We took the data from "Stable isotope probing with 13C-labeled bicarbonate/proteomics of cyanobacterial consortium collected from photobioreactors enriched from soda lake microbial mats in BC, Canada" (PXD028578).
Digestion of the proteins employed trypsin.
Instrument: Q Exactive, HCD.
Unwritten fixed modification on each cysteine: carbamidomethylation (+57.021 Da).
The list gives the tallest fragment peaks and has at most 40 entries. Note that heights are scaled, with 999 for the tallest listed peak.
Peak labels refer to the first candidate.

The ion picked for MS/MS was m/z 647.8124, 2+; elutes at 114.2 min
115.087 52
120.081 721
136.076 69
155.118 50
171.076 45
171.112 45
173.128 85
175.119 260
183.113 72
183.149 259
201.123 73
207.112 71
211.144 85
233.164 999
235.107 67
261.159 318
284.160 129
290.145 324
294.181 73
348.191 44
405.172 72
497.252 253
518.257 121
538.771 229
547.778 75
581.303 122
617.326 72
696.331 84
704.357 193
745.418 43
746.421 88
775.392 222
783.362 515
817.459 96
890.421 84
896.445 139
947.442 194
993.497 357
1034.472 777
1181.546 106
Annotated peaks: 175.119 [y1 +R], 290.145 [y2 +D], 405.172 [y3 +D], 518.257 [y4 +L], 617.326 [y5 +V], 704.357 [y6 +S], 775.392 [y7 +A], 890.421 [y8 +D], 947.442 [y9 +G], 1034.472 [y10 +S], 1181.546 [y11 +F], 261.159 [b2 +IF], 348.191 [b3 +S], 233.164 [a2], 207.112 [internal-FS-CO], 235.107 [internal-FS], 120.081 [imm. F]
Putative IDs:
* IFSGDASVLDDR (probable, 90%)
Modifications: none
Molecular formula: C55H87N15O21
Backbone bonds with an ion: 11 of 11
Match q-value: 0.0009
Precursor neutral mass: 1293.610 Da